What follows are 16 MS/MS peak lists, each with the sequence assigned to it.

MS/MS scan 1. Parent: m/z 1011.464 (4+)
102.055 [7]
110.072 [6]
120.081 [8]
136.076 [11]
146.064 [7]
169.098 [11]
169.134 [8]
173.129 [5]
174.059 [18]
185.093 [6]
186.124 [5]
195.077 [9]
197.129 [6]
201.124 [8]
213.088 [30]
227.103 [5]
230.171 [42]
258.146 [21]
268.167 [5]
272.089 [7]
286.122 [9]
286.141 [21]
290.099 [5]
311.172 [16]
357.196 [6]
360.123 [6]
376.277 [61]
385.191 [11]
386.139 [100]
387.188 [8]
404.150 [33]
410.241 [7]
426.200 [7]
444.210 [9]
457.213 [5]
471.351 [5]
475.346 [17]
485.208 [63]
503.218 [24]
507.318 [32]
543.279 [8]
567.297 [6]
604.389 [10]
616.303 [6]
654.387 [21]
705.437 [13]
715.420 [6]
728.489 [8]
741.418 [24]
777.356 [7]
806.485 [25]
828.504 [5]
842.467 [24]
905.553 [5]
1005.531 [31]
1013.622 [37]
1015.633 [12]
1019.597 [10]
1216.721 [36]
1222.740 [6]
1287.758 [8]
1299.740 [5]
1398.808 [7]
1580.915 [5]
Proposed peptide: [Acetyl]-METVISSDSSPAVENEHPQETPESNNSVYTSFMK[TMT6plex]
Reliability: fairly confident
Explained peaks:
m/z 102.055: imm. E
m/z 110.072: imm. H
m/z 120.081: imm. F
m/z 136.076: imm. Y
m/z 146.064: a1
m/z 169.098: int PA
m/z 173.129: int TV-CO
m/z 174.059: b1
m/z 185.093: int SP
m/z 201.124: int TV
m/z 227.103: int PE
m/z 230.171: whole tag
m/z 268.167: int PAV
m/z 272.089: int SSD-H2O
m/z 290.099: int SSD
m/z 376.277: y1
m/z 386.139: b3-H2O
m/z 404.150: b3
m/z 485.208: b4-H2O
m/z 503.218: b4
m/z 507.318: y2
m/z 616.303: b5
m/z 654.387: y3
m/z 741.418: y4
m/z 842.467: y5
m/z 1005.531: y6

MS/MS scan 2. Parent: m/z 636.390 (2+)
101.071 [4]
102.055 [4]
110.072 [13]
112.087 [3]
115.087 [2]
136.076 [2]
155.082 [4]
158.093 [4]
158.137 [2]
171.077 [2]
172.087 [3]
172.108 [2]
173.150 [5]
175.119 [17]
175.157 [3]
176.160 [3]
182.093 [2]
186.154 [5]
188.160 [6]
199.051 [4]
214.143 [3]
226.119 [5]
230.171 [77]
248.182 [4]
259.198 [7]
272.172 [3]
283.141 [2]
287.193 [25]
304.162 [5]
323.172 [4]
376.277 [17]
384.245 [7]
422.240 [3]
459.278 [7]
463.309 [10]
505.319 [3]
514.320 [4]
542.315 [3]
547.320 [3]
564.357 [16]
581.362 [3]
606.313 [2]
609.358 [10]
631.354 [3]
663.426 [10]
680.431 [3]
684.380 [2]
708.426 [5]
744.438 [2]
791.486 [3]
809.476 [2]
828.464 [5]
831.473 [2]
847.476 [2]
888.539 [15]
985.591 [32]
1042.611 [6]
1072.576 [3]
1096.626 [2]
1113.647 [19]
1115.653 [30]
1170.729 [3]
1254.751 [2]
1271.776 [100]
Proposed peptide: [TMT6plex]-GPPQVTSK[TMT6plex]
Reliability: confident
Explained peaks:
m/z 101.071: imm. Q
m/z 230.171: whole tag
m/z 259.198: a1
m/z 287.193: b1
m/z 323.172: int PPQ
m/z 376.277: y1
m/z 384.245: b2
m/z 422.240: int PPQV
m/z 463.309: y2
m/z 564.357: y3
m/z 581.362: a4
m/z 609.358: b4
m/z 663.426: y4
m/z 680.431: a5
m/z 708.426: b5
m/z 791.486: y5
m/z 809.476: b6
m/z 888.539: y6
m/z 985.591: y7
m/z 1271.776: precursor

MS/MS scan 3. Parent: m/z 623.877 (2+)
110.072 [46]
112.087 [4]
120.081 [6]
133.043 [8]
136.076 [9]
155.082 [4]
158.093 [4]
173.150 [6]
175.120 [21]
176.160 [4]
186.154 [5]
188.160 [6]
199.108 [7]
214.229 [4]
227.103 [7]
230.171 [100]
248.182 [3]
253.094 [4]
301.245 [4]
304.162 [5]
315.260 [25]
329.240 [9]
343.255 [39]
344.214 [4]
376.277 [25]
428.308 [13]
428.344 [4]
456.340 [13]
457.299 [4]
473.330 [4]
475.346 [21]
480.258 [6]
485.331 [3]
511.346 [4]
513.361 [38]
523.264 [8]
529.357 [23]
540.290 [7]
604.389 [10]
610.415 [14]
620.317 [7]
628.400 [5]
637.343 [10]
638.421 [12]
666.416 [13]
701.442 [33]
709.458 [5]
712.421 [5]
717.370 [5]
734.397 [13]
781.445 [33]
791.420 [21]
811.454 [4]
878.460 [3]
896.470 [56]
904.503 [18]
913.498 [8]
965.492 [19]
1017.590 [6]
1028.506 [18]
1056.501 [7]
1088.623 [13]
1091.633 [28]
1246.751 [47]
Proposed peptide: [TMT6plex]-LLGPPPPGGGR
Reliability: confident
Explained peaks:
m/z 112.087: imm. R-NH3
m/z 158.093: y1-NH3
m/z 175.120: y1
m/z 230.171: whole tag
m/z 315.260: a1
m/z 343.255: b1
m/z 428.344: a2
m/z 456.340: b2
m/z 513.361: b3
m/z 523.264: y6-NH3
m/z 540.290: y6
m/z 610.415: b4
m/z 620.317: y7-NH3
m/z 637.343: y7
m/z 717.370: y8-NH3
m/z 734.397: y8
m/z 791.420: y9
m/z 904.503: y10
m/z 1246.751: precursor

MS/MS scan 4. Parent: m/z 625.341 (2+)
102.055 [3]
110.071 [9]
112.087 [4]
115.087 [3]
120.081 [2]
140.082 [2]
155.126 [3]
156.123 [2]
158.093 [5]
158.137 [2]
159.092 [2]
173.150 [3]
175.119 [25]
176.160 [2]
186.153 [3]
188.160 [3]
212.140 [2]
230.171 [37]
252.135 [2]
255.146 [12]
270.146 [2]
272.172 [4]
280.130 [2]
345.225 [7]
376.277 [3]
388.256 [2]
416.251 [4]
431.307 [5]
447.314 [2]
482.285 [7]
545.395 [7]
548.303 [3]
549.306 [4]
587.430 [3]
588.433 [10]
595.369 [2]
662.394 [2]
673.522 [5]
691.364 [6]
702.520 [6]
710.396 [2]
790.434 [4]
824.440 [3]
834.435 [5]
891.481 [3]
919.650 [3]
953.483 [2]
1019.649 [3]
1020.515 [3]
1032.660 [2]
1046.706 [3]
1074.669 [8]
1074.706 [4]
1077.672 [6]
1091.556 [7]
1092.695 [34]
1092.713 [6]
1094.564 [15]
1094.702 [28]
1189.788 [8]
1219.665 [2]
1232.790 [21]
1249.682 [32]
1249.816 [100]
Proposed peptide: [TMT6plex]-WSSTVTSPR
Reliability: fairly confident
Explained peaks:
m/z 112.087: imm. R-NH3
m/z 158.093: y1-NH3
m/z 159.092: imm. W
m/z 175.119: y1
m/z 230.171: whole tag
m/z 255.146: y2-NH3
m/z 272.172: y2
m/z 388.256: a1
m/z 416.251: b1
m/z 691.364: b4
m/z 790.434: b5
m/z 834.435: y8
m/z 891.481: b6
m/z 1249.682: precursor

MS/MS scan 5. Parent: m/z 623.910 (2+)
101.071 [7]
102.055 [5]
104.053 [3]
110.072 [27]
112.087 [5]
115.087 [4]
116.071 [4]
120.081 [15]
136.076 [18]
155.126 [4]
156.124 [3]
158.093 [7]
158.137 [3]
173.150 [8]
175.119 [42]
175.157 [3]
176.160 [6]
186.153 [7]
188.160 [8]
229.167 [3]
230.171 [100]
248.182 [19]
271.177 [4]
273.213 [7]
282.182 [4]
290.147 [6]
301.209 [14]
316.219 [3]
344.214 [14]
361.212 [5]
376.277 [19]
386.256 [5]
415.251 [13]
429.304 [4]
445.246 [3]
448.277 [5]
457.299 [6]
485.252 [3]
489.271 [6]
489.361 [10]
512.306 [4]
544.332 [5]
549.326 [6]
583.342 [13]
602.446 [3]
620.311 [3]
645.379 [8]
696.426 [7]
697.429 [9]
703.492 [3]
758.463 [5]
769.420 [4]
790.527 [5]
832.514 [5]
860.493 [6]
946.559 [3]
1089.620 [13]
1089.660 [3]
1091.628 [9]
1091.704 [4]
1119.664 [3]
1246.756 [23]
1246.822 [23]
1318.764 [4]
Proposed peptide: [TMT6plex]-NLSTILK[TMT6plex]
Reliability: fairly confident
Explained peaks:
m/z 230.171: whole tag
m/z 316.219: a1
m/z 344.214: b1
m/z 376.277: y1
m/z 429.304: a2
m/z 457.299: b2
m/z 489.361: y2
m/z 544.332: b3
m/z 602.446: y3
m/z 645.379: b4
m/z 703.492: y4
m/z 758.463: b5
m/z 790.527: y5
m/z 1246.822: precursor

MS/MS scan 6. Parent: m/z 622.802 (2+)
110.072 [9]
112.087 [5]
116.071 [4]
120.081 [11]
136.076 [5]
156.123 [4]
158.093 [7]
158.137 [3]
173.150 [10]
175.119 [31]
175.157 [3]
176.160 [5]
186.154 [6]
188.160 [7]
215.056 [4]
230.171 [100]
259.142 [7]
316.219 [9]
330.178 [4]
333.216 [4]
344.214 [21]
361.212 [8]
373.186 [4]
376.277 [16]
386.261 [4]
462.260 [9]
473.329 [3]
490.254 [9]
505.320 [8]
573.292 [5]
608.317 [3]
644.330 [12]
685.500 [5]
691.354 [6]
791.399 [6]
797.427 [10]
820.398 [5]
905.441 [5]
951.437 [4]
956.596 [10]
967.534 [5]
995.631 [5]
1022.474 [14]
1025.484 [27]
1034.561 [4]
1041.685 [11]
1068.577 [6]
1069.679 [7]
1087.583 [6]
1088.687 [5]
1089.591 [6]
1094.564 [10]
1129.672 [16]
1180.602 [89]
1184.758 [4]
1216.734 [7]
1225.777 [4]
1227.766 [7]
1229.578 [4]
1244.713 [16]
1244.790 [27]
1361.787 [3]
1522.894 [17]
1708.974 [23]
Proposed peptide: [TMT6plex]-MEM[Oxidation]AFNTR
Reliability: fairly confident
Explained peaks:
m/z 112.087: imm. R-NH3
m/z 120.081: imm. F
m/z 158.093: y1-NH3
m/z 175.119: y1
m/z 230.171: whole tag
m/z 259.142: y2-NH3
m/z 333.216: a1
m/z 361.212: b1
m/z 373.186: y3-NH3
m/z 462.260: a2
m/z 490.254: b2
m/z 573.292: b3-CH4SO
m/z 608.317: y5
m/z 644.330: b4-CH4SO
m/z 691.354: y6-CH4SO
m/z 791.399: b5-CH4SO
m/z 820.398: y7-CH4SO
m/z 905.441: b6-CH4SO
m/z 951.437: b6-H2O

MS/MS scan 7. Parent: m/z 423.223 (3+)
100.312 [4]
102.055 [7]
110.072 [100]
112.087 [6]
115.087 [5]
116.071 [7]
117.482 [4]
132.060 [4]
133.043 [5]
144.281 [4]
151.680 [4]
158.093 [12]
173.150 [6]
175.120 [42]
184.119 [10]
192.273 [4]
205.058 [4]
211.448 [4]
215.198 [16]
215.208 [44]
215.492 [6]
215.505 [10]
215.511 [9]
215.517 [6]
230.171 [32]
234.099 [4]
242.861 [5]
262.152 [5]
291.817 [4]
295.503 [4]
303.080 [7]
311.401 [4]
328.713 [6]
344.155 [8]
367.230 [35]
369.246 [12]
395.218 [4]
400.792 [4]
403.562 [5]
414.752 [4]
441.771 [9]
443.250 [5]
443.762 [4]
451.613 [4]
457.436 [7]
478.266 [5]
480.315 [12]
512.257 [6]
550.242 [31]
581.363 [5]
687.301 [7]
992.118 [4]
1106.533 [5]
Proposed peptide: [TMT6plex]-HLTHC[Carbamidomethyl]QSR
Reliability: confident
Explained peaks:
m/z 110.072: imm. H
m/z 112.087: imm. R-NH3
m/z 133.043: imm. C(cam)
m/z 158.093: y1-NH3
m/z 175.120: y1
m/z 184.119: b1++
m/z 230.171: whole tag
m/z 262.152: y2
m/z 344.155: y5++
m/z 367.230: b1
m/z 480.315: b2
m/z 550.242: y4
m/z 581.363: b3
m/z 687.301: y5

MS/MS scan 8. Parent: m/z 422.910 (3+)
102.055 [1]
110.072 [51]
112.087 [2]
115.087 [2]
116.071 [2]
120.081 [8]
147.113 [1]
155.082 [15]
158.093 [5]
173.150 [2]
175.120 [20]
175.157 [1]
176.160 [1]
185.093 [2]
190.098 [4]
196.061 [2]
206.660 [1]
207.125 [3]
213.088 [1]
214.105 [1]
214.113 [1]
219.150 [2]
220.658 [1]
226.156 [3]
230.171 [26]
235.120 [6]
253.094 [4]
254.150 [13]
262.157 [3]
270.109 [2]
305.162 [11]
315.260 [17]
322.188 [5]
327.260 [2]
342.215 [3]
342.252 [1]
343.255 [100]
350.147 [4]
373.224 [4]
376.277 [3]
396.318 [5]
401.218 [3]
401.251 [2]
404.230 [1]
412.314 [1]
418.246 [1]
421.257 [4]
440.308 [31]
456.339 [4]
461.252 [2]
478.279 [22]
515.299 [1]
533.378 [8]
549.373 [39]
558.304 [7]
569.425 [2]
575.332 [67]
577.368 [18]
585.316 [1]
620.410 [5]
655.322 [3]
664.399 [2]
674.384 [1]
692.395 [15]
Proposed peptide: [TMT6plex]-LPHDPGVFR
Reliability: confident
Explained peaks:
m/z 110.072: imm. H
m/z 112.087: imm. R-NH3
m/z 120.081: imm. F
m/z 155.082: int PG
m/z 158.093: y1-NH3
m/z 175.120: y1
m/z 185.093: int DP-CO
m/z 207.125: int PH-CO
m/z 213.088: int DP
m/z 230.171: whole tag
m/z 235.120: int PH
m/z 253.094: int HD
m/z 254.150: int PGV
m/z 270.109: int DPG
m/z 305.162: y2-NH3
m/z 315.260: a1
m/z 322.188: y2
m/z 343.255: b1
m/z 350.147: int PHD
m/z 401.218: int PGVF
m/z 404.230: y3-NH3
m/z 412.314: a2
m/z 421.257: y3
m/z 440.308: b2
m/z 461.252: y4-NH3
m/z 478.279: y4
m/z 549.373: a3
m/z 558.304: y5-NH3
m/z 575.332: y5
m/z 577.368: b3
m/z 664.399: a4
m/z 674.384: b4-H2O
m/z 692.395: b4

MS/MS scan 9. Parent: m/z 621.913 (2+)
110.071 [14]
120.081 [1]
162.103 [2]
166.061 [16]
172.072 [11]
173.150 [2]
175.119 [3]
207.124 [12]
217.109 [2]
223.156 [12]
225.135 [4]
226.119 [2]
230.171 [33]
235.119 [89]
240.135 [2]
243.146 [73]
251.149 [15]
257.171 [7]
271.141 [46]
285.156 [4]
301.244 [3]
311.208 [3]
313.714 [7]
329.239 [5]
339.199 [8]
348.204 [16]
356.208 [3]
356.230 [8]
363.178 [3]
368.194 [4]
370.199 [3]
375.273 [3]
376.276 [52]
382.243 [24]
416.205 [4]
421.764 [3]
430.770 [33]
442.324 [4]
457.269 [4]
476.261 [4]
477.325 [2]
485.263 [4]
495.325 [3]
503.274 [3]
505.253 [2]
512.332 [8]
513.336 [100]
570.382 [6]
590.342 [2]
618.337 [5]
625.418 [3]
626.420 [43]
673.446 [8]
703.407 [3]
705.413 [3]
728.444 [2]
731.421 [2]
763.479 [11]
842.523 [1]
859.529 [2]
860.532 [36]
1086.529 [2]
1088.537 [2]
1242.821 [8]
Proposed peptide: [TMT6plex]-VLQPVTK[TMT6plex]
Reliability: fairly confident
Explained peaks:
m/z 230.171: whole tag
m/z 301.244: a1
m/z 329.239: b1
m/z 376.276: y1
m/z 442.324: b2
m/z 477.325: y2
m/z 570.382: b3
m/z 673.446: y4
m/z 1242.821: precursor

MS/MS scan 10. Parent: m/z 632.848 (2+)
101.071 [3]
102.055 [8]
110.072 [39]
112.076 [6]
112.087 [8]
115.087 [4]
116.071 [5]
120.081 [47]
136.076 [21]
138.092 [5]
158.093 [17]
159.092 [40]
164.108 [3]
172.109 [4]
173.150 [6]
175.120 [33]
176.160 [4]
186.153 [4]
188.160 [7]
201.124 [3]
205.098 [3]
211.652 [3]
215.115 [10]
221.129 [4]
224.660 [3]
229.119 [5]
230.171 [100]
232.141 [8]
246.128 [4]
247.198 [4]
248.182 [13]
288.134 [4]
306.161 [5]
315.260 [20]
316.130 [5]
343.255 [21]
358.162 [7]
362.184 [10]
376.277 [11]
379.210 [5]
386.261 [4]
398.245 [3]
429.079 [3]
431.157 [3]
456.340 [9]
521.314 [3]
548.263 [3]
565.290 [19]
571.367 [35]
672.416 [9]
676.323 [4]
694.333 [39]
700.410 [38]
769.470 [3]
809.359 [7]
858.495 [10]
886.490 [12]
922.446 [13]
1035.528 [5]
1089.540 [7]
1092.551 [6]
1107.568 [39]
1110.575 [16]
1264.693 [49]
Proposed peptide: [TMT6plex]-ILDEWFGR
Reliability: confident
Explained peaks:
m/z 102.055: imm. E
m/z 112.087: imm. R-NH3
m/z 120.081: imm. F
m/z 158.093: y1-NH3
m/z 159.092: imm. W
m/z 175.120: y1
m/z 201.124: int LD-CO
m/z 205.098: int FG
m/z 215.115: y2-NH3
m/z 229.119: int LD
m/z 230.171: whole tag
m/z 232.141: y2
m/z 288.134: int EW-CO
m/z 315.260: a1
m/z 316.130: int EW
m/z 343.255: b1
m/z 358.162: int LDE
m/z 362.184: y3-NH3
m/z 379.210: y3
m/z 431.157: int DEW
m/z 456.340: b2
m/z 548.263: y4-NH3
m/z 565.290: y4
m/z 571.367: b3
m/z 672.416: a4
m/z 676.323: y5-H2O
m/z 694.333: y5
m/z 700.410: b4
m/z 809.359: y6
m/z 858.495: a5
m/z 886.490: b5
m/z 922.446: y7
m/z 1264.693: precursor

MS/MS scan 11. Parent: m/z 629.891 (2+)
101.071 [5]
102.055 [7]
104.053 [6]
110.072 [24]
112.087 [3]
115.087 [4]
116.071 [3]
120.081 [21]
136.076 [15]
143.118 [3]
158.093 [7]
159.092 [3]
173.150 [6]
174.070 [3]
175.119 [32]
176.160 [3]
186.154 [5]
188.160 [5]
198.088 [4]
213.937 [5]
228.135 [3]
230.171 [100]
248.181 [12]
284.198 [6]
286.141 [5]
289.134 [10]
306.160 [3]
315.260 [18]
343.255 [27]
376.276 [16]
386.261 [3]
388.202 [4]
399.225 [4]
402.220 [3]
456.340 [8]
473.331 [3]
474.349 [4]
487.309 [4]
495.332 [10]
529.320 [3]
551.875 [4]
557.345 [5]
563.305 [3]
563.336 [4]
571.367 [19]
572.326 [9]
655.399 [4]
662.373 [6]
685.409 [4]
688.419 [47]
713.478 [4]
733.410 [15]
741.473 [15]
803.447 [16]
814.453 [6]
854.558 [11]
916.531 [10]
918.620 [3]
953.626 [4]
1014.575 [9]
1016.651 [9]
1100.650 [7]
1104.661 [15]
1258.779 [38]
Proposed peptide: [TMT6plex]-IIDGLLVMR
Reliability: confident
Explained peaks:
m/z 104.053: imm. M
m/z 112.087: imm. R-NH3
m/z 158.093: y1-NH3
m/z 175.119: y1
m/z 230.171: whole tag
m/z 284.198: int GLL
m/z 286.141: int IDG
m/z 289.134: y2-NH3
m/z 306.160: y2
m/z 315.260: a1
m/z 343.255: b1
m/z 388.202: y3-NH3
m/z 399.225: int IDGL
m/z 456.340: b2
m/z 571.367: b3
m/z 688.419: y6
m/z 713.478: a5
m/z 741.473: b5
m/z 803.447: y7
m/z 854.558: b6
m/z 916.531: y8
m/z 953.626: b7
m/z 1258.779: precursor

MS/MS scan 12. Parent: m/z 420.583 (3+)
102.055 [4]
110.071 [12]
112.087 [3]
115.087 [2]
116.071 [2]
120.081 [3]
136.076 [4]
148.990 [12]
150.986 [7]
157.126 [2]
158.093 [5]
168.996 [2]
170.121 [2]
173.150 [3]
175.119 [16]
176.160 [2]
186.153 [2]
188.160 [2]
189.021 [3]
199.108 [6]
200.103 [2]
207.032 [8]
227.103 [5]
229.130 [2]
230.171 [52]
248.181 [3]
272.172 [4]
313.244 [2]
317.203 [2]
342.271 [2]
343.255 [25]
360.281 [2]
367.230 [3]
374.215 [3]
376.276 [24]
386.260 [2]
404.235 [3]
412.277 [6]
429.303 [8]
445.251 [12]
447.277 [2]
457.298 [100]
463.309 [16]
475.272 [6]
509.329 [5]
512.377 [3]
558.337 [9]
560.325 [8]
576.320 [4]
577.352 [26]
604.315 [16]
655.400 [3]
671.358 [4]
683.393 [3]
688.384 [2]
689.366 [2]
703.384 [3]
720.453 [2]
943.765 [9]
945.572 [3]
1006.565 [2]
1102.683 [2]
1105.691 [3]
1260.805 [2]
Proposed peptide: [TMT6plex]-INPENSK[TMT6plex]
Reliability: fairly confident
Explained peaks:
m/z 102.055: imm. E
m/z 199.108: int PE-CO
m/z 227.103: int PE
m/z 230.171: whole tag
m/z 343.255: b1
m/z 376.276: y1
m/z 429.303: a2
m/z 457.298: b2
m/z 463.309: y2
m/z 560.325: y3-NH3
m/z 577.352: y3
m/z 655.400: a4
m/z 683.393: b4
m/z 688.384: y4-H2O
m/z 689.366: y4-NH3

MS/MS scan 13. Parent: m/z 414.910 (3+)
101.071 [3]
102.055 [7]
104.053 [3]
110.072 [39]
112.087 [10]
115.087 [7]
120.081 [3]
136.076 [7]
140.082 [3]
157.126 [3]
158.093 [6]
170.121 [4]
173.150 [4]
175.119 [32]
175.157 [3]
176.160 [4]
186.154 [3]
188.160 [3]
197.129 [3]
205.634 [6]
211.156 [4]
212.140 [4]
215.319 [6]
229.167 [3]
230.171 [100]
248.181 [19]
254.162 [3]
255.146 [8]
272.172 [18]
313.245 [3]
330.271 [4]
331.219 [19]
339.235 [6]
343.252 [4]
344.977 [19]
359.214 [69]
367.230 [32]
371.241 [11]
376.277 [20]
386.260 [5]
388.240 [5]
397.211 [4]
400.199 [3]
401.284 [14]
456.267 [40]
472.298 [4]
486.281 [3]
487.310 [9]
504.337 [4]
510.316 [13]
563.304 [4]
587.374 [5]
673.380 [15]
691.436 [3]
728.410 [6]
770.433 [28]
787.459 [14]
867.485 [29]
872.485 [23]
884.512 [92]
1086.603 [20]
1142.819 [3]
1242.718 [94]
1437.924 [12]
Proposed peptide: [TMT6plex]-EPPYRVPR
Reliability: confident
Explained peaks:
m/z 102.055: imm. E
m/z 112.087: imm. R-NH3
m/z 136.076: imm. Y
m/z 158.093: y1-NH3
m/z 175.119: y1
m/z 197.129: int VP
m/z 230.171: whole tag
m/z 254.162: y2-H2O
m/z 255.146: y2-NH3
m/z 272.172: y2
m/z 331.219: a1
m/z 359.214: b1
m/z 371.241: y3
m/z 456.267: b2
m/z 486.281: b6++
m/z 510.316: y4-NH3
m/z 673.380: y5-NH3
m/z 770.433: y6-NH3
m/z 787.459: y6
m/z 867.485: y7-NH3
m/z 872.485: b5
m/z 884.512: y7
m/z 1242.718: precursor

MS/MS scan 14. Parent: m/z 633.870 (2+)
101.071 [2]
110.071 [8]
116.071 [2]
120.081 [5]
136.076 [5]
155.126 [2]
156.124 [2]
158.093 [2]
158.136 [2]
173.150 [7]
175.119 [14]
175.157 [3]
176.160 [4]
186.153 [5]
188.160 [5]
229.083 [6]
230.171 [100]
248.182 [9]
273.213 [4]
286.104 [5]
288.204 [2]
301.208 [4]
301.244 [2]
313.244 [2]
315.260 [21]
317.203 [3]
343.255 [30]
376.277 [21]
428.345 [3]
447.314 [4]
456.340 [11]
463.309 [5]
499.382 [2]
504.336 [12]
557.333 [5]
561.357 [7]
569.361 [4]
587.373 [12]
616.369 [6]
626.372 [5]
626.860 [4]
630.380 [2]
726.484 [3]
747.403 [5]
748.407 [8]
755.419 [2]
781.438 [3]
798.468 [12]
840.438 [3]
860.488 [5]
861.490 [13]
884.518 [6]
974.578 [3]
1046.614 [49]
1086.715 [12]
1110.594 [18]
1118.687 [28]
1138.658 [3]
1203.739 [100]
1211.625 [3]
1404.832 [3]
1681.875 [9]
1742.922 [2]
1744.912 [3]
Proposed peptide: [TMT6plex]-IIC[Carbamidomethyl]M[Oxidation]GAK[TMT6plex]
Reliability: confident
Explained peaks:
m/z 230.171: whole tag
m/z 315.260: a1
m/z 343.255: b1
m/z 376.277: y1
m/z 428.345: a2
m/z 447.314: y2
m/z 456.340: b2
m/z 504.336: y3
m/z 587.373: y4-CH4SO
m/z 616.369: b3
m/z 747.403: y5-CH4SO
m/z 860.488: y6-CH4SO

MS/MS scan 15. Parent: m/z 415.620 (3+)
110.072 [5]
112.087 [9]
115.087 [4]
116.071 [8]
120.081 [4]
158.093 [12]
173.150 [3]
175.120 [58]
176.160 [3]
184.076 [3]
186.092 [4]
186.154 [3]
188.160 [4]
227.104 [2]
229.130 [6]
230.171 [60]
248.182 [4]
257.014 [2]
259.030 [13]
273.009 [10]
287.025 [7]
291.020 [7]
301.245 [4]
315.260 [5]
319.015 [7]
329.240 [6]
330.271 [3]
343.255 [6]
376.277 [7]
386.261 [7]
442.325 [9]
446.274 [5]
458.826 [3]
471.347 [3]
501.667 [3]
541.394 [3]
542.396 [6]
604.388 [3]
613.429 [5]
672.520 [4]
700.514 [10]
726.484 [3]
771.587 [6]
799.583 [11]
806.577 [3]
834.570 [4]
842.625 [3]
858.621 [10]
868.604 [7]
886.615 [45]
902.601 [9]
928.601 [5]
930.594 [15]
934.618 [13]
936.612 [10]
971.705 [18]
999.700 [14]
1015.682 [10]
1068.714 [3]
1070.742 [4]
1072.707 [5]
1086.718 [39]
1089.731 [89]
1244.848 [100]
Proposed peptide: [TMT6plex]-LK[TMT6plex]VSLAR
Reliability: fairly confident
Explained peaks:
m/z 112.087: imm. R-NH3
m/z 158.093: y1-NH3
m/z 175.120: y1
m/z 229.130: y2-NH3
m/z 230.171: whole tag
m/z 315.260: a1
m/z 343.255: b1
m/z 446.274: y4
m/z 672.520: a2
m/z 700.514: b2
m/z 771.587: a3
m/z 799.583: b3
m/z 858.621: a4
m/z 868.604: b4-H2O
m/z 886.615: b4
m/z 902.601: y6
m/z 971.705: a5
m/z 999.700: b5
m/z 1070.742: b6
m/z 1244.848: precursor

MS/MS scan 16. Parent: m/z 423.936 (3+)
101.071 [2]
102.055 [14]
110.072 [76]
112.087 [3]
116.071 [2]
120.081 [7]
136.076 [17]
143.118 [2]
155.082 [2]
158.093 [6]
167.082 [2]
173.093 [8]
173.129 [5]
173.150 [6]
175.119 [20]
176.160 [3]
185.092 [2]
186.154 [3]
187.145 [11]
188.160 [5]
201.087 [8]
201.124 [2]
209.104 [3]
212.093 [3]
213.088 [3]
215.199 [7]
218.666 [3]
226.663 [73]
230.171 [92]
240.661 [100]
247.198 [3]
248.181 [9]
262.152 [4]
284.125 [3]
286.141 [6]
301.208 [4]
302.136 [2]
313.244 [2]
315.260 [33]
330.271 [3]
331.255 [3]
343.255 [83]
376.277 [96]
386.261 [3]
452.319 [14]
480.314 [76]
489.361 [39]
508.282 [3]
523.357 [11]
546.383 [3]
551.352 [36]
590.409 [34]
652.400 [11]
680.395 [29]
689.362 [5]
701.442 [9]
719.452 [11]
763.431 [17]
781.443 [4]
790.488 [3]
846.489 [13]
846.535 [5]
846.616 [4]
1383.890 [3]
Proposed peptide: [TMT6plex]-IHAETLK[TMT6plex]
Reliability: confident
Explained peaks:
m/z 102.055: imm. E
m/z 110.072: imm. H
m/z 173.093: int AE-CO
m/z 201.087: int AE
m/z 209.104: int HA
m/z 230.171: whole tag
m/z 240.661: b2++
m/z 284.125: int AET-H2O
m/z 302.136: int AET
m/z 315.260: a1
m/z 343.255: b1
m/z 376.277: y1
m/z 452.319: a2
m/z 480.314: b2
m/z 489.361: y2
m/z 523.357: a3
m/z 551.352: b3
m/z 590.409: y3
m/z 652.400: a4
m/z 680.395: b4
m/z 701.442: y4-H2O
m/z 719.452: y4
m/z 763.431: b5-H2O
m/z 781.443: b5
m/z 790.488: y5

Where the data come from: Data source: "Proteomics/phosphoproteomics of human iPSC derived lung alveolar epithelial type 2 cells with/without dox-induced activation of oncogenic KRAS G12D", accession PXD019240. The biological material was derived from Homo sapiens. The proteins were cleaved with trypsin. Recorded on Q Exactive HF-X. Note that fragments of known charge are reported as if singly charged.